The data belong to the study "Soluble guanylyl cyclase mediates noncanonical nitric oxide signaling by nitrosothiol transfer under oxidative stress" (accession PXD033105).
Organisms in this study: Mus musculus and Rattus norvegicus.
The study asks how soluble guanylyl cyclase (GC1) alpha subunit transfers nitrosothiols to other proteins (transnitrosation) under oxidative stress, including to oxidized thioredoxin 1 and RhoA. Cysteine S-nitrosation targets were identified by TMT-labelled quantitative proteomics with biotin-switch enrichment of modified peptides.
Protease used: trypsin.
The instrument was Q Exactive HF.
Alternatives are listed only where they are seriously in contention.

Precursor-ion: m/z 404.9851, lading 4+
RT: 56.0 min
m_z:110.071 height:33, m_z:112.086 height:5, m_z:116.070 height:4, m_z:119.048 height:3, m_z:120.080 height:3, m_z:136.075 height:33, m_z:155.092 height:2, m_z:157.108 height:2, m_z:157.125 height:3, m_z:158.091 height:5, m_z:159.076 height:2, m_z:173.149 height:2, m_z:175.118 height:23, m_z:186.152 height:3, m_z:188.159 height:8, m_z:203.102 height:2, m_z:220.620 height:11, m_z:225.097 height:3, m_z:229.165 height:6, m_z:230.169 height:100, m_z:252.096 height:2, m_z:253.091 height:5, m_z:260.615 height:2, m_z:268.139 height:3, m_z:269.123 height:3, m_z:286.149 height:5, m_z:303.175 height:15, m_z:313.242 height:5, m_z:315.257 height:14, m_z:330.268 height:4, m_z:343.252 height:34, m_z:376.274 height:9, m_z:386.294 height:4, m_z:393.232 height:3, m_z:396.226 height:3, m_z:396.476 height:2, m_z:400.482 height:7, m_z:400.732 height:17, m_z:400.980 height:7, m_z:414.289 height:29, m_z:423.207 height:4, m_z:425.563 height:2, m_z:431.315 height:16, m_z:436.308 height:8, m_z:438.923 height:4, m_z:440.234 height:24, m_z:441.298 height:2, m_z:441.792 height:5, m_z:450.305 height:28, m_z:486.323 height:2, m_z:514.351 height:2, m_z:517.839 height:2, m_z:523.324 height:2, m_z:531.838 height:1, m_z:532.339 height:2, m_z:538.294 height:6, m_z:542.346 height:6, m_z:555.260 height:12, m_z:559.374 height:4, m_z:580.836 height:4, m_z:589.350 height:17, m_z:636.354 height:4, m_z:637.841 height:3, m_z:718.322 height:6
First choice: [+229.1629]-LAQK[+229.1629]YDHQR, 0.99
Modified residues: a TMT 6/10/11-plex tag on the N-terminus and a TMT 6/10/11-plex tag on K4; Mass error: -5.4 ppm; Precursor neutral mass: 1615.911 Da
Fragment assignments:
175.118	y1
303.175	y2
440.234	y3
220.620	y3++
555.260	y4
718.322	y5
538.294	y6++
637.841	y8++
425.563	y8+++
343.252	b1
414.289	b2
542.346	b3
450.305	b4++
531.838	b5++
589.350	b6++
438.923	b7+++
157.108	y1-H2O
158.091	y1-NH3
286.149	y2-NH3
423.207	y3-NH3
441.298	b4-H2O++
441.792	b4-NH3++
523.324	b5-NH3++
580.836	b6-NH3++
315.257	a1
386.294	a2
514.351	a3
400.482	precursor-H2O++++
400.732	precursor-NH3++++
225.097	int. DH-CO
253.091	int. DH
486.323	int. QK[+229.1629]
636.354	int. K[+229.1629]YD
110.071	imm. H
112.086	imm. R-NH3
136.075	imm. Y
230.169	tag ion
400.980	precursor-NH3++++ M+1
532.339	b5++ M+1